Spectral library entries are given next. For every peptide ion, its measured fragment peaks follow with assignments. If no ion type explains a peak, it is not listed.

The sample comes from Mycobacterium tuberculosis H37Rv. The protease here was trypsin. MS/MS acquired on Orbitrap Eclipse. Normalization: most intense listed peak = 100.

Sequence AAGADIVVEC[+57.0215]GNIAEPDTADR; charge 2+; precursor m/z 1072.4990
115.0864,8 a2 / 129.0655,7 internal-AG / 143.0816,8 b2 / 175.1188,59 y1 / 200.1029,21 b3 / 201.1237,11 internal-DI-CO / 213.0861,7 internal-PD / 213.1591,6 internal-IV / 229.1183,9 internal-DI / 243.1451,8 a4
244.0928,26 internal-GAD / 271.1406,9 b4 / 273.1191,9 y2-NH3 / 290.1472,8 y2 / 314.1339,7 internal-PDT / 315.1308,37 internal-AGAD / 328.1876,10 internal-DIV / 332.1028,10 internal-C[+57.0215]GN / 344.1516,9 y3-NH3 / 357.1777,12 internal-GADI
361.1841,9 y3 / 368.1576,28 b5-H2O / 386.1674,38 b5 / 428.2153,18 internal-NIAE / 445.1986,7 y4-NH3 / 462.2314,93 y4 / 471.2576,18 a6 / 499.2551,15 b6 / 500.1949,8 internal-PDTAD / 560.2292,7 y5-NH3
570.3278,6 a7 / 598.3208,9 b7 / 657.2847,15 y6-NH3 / 674.3104,100 y6 / 803.3506,16 y7 / 874.3884,28 y8 / 1158.5382,22 y11 / 1318.5648,21 y12 / 1319.5684,21 y12 13C / 1447.6090,16 y13
1448.6102,16 y13 13C / 1546.6649,11 y14
Confidence in the match: high

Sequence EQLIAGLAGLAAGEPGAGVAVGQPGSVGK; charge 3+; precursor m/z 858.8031
129.1021,12 y1-H2O / 155.0811,15 internal-PG / 187.0717,12 internal-GE / 204.1343,11 y2 / 226.1190,14 internal-QP / 240.0977,11 b2-H2O / 258.1085,18 b2 / 283.1400,19 internal-GQP / 353.1819,22 b3-H2O / 371.1951,14 b3
382.2098,22 internal-VGQP / 466.2631,17 b4-H2O / 537.3010,10 b5-H2O / 544.3107,100 y6 / 555.3189,13 b5 / 594.3243,15 b6-H2O / 612.3401,11 b6 / 640.8521,49 y15 2+ / 655.3465,13 y7-NH3 / 725.4178,19 b7
729.3887,66 y8 / 796.4487,16 b8 / 811.4400,13 y9-NH3 / 828.4595,33 y9 / 852.4708,11 y20-H2O 2+ / 853.4787,34 b9 / 899.4939,63 y10 / 966.5486,20 b10 / 998.5520,17 y11 / 1037.6047,11 b11
1055.5802,38 y12 / 1280.6978,68 y15 / 1294.7142,20 b14
Confidence in the match: high

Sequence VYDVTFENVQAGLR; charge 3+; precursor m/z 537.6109
120.0807,46 Imm-F / 136.0756,42 Imm-Y / 158.0925,9 y1-NH3 / 173.1273,11 internal-VT-CO / 175.1187,34 y1 / 201.1236,12 internal-VT / 235.1442,33 a2 / 263.1371,9 b2 / 277.1191,12 internal-FE / 345.2252,33 y3
378.1632,32 b3 / 416.2621,65 y4 / 477.2329,9 b4 / 527.2946,29 y5-NH3 / 544.3217,100 y5 / 560.2662,9 b5-H2O / 578.2803,9 b5 / 643.3888,24 y6 / 757.4388,24 y7 / 869.4603,14 y8-NH3
886.4741,18 y8 / 968.4460,12 b8 / 1033.5430,14 y9
Confidence in the match: high